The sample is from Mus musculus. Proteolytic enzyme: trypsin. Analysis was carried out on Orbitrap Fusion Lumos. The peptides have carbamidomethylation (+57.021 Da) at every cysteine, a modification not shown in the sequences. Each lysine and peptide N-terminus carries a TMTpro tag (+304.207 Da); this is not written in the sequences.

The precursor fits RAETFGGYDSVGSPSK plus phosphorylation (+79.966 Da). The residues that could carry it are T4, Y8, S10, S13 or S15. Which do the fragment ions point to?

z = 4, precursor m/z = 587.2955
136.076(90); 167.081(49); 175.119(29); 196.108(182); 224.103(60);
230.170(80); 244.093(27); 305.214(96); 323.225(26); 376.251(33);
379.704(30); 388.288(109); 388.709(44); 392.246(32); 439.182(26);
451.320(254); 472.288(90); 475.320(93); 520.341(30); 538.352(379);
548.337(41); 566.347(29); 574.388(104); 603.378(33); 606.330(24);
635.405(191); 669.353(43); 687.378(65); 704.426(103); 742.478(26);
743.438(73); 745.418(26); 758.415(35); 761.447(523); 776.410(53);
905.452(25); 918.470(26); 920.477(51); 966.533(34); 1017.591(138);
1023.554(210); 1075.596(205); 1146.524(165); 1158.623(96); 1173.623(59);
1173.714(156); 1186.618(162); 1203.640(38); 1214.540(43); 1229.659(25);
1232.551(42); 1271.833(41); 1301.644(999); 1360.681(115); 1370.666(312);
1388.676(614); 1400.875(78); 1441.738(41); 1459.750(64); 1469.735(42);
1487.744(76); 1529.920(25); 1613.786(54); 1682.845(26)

The site turns out to be S13: RAETFGGYDSVGS(+79.97)PSK. Looking at y2+ at 538.352 and y3+ at 635.405, the match is with S13, not with S15. For b10+ at 1388.676 and b11+ at 1487.744, S13 gives a match and placement on S10 gives none. For b8+ at 1186.618, b9+ at 1301.644 and b10+ at 1388.676, S13 gives a match and placement on Y8 gives none.

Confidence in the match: 99%
Matched peaks: 136.076 imm Y, 305.214 tag ion, 451.320 y1+, 520.341 y2-H2O+, 538.352 y2+, 635.405 y3+, 704.426 y4-H3PO4+, 745.418 b4-NH3+, 761.447 y5-H3PO4+, 966.533 b6+, 1023.554 b7+, 1158.623 a8+, 1186.618 b8+, 1301.644 b9+, 1360.681 a10+, 1370.666 b10-H2O+, 1388.676 b10+, 1459.750 a11+, 1469.735 b11-H2O+, 1487.744 b11+, 1613.786 b13-H3PO4+